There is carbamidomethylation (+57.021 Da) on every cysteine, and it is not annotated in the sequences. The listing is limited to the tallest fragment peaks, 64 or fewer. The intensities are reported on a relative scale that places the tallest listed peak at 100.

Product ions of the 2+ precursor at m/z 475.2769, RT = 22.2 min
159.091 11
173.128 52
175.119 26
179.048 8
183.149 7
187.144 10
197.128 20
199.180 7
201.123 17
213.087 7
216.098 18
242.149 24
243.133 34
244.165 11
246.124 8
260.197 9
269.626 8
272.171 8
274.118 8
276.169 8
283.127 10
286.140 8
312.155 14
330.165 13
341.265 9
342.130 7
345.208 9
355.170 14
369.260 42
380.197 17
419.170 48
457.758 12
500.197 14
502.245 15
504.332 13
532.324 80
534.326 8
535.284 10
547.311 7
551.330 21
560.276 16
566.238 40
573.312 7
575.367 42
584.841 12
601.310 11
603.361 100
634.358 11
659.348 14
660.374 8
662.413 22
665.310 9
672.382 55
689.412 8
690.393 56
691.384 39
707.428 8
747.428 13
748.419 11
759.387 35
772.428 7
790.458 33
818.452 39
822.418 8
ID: RVIYASQL - good
PTMs: none | Elemental formula: C43H72N12O12 | Calculated monoisotopic mass: 948.5393 Da | Precursor mass error: -0.0 ppm | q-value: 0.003 | Order not fixed by the main ion series: R1-I3
Identified fragments: 242.149 y2-H2O, 243.133 y2-NH3, 330.165 y3-NH3, 341.265 a3, 369.260 b3, 504.332 a4, 532.324 b4, 575.367 a5, 603.361 b5, 672.382 b6-H2O, 690.393 b6, 790.458 a7, 818.452 b7

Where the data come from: The analysed material came from Nicotiana benthamiana. Recorded for this sample: material: leaf; treatment: biotin labelling; time: 2 h; extract: streptavidin enrichment of biotinylated proteins. Digestion: trypsin. For these measurements the instrument was Q Exactive and fragmentation was done by HCD.